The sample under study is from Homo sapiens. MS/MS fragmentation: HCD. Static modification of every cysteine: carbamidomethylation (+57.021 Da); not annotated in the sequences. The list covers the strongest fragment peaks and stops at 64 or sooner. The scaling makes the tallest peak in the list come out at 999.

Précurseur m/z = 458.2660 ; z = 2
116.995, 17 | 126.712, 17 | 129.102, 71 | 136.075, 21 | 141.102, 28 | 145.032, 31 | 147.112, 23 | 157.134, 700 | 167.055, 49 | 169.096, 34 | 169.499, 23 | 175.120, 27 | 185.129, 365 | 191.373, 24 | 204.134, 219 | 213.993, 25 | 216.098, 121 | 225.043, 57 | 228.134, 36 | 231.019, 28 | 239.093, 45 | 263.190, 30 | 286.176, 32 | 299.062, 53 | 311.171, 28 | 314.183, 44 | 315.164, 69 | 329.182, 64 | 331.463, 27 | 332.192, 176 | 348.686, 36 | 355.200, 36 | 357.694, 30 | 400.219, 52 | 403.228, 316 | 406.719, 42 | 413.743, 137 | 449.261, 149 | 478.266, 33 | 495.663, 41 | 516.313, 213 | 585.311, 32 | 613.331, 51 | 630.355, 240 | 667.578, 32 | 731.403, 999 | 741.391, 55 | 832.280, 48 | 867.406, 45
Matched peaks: 147.112 [y1 +K], 204.134 [y2 +G], 332.192 [y3 +Q], 403.228 [y4 +A], 516.313 [y5 +L], 630.355 [y6 +N], 731.403 [y7 +T], 185.129 [b2 +AL], 286.176 [b3 +T], 400.219 [b4 +N], 129.102 [y1-H2O], 314.183 [y3-H2O], 315.164 [y3-NH3], 613.331 [y6-NH3], 357.694 [y7-NH3 2+], 413.743 [y8-H2O 2+], 157.134 [a2], 449.261 [parent-H2O 2+], 216.098 [int. TN], 228.134 [int. NL], 311.171 [int. LTN-H2O], 329.182 [int. LTN]
What it could be: {"ALTNLAQGK": "99%"}
Modifications: none | Formula: C39H70N12O13 | Matched intensity: 81% | Protein: Homeobox protein Mohawk (MKX, Q8IYA7) | Taxon: Homo sapiens | Residues the ladder does not order: A1-L2